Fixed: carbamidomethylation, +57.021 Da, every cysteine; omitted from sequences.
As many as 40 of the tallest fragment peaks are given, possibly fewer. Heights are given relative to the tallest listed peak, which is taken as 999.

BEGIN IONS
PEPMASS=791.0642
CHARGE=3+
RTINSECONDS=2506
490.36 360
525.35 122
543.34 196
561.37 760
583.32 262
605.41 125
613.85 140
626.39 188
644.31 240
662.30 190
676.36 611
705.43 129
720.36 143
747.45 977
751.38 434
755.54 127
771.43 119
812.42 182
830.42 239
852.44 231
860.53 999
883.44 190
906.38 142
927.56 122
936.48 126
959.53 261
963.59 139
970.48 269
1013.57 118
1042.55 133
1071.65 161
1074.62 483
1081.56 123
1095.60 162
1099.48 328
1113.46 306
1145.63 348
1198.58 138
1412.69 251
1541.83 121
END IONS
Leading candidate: TEATSATPAPDALADVLADAPFAR
Reliability: 99%
Other candidates: none close
Modifications: none; Formula: C103H163N27O37; Mass error: +0.2 ppm; Matched intensity: 70%; Cleavages seen: 14 of 23; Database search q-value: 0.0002; Stretches of unproven order: T1-T7, P8-A9, P21-A23
Interpreted peaks: 490.36 y4; 561.37 y5; 676.36 y6; 747.45 y7; 860.53 y8; 959.53 y9; 1074.62 y10; 1145.63 y11; 1541.83 y15; 771.43 y15²⁺; 662.30 b7; 830.42 b9; 927.56 b10; 1042.55 b11; 1113.46 b12; 613.85 b13²⁺; 1412.69 b15; 1099.48 b23²⁺; 644.31 b7-H2O; 812.42 b9-H2O; 543.34 y5-H2O or b6-H2O; 906.38 y18²⁺ or b19²⁺

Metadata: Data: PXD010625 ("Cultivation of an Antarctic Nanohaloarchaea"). Sample conditions: run type: fraction series; organism: Candidatus Nanohaloarchaeum antarcticus with Halorubrum lacusprofundi (enrichment co-culture); material: cells (whole cell protein extract); extract: SDS-PAGE gel slice, in-gel trypsin digest; fraction: gel slice below 52 kDa. Enzyme: trypsin. MS/MS acquired on Orbitrap Fusion Lumos. MS2 resolution: low (0.5 m/z tolerance).